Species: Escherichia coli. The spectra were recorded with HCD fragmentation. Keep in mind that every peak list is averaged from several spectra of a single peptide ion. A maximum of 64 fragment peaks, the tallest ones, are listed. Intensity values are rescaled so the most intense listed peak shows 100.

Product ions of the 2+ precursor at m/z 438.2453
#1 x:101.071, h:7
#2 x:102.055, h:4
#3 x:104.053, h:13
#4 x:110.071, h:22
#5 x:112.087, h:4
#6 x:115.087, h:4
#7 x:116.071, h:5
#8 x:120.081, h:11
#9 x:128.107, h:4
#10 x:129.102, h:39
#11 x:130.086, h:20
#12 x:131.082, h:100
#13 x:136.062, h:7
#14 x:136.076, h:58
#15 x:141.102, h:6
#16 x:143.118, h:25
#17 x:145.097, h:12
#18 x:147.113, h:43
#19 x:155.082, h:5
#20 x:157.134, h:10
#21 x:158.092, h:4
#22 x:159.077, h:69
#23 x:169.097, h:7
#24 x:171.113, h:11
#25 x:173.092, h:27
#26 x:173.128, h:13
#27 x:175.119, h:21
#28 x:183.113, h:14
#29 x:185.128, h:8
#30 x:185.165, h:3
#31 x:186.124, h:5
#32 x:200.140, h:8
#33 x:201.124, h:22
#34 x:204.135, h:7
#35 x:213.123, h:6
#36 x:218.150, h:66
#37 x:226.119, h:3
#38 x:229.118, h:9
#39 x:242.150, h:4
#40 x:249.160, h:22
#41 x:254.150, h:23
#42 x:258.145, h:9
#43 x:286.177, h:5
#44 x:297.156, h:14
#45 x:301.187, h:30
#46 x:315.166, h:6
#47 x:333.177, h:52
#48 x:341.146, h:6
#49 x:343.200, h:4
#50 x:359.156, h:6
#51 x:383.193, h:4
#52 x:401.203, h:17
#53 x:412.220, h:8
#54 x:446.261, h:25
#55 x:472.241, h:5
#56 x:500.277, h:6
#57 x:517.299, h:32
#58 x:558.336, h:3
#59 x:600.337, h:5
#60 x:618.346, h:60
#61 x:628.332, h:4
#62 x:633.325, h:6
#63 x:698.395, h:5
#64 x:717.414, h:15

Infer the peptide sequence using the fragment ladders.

A precursor at m/z 438.2453 with charge 2+ means a neutral mass of 874.476 Da.

The y ions, taken from the C-terminus, build up from water plus a proton (19.018):
y1 147.113: +128.095 = K
y2 218.150: +71.037 = A
y3 333.177: +115.027 = D
y4 446.261: +113.084 = L/I
y5 517.299: +71.038 = A
y6 618.346: +101.047 = T
y7 717.414: +99.068 = V
Gap between the last y ion and the whole peptide (MH+): 158.07 = perhaps A + S, or G + T (order unknown)

b ladder as read from the N-terminus, with a proton (1.007) as the base:
b2 159.077: +158.070 = perhaps A + S, or G + T (order unknown)
b3 258.145: +99.068 = V

Result: [158.070 Da]VTALDAK, incomplete where a mass is shown. Read L as L or I.

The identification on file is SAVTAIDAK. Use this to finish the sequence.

SA accounts for the 158.070 gap (calc. 158.069).
Its calculated mass is 874.476 Da, and the precursor gives 874.476.

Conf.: 0.99
Fragment assignments:
* 129.102 = y1-H2O
* 130.086 = y1-NH3
* 131.082 = a2
* 143.118 = internal-AV-CO
* 145.097 = internal-TA-CO
* 147.113 = y1
* 155.082 = internal-TA-H2O
* 157.134 = internal-AI-CO
* 159.077 = b2
* 171.113 = internal-AV
* 173.092 = internal-TA
* 185.128 = internal-AI
* 200.140 = y2-H2O
* 201.124 = y2-NH3
* 218.150 = y2
* 229.118 = internal-ID
* 258.145 = b3
* 286.177 = internal-TAI
* 315.166 = y3-H2O
* 333.177 = y3
* 343.200 = internal-AVTA
* 401.203 = internal-TAID
* 412.220 = b5-H2O
* 446.261 = y4
* 500.277 = y5-NH3
* 517.299 = y5
* 600.337 = y6-H2O
* 618.346 = y6
* 717.414 = y7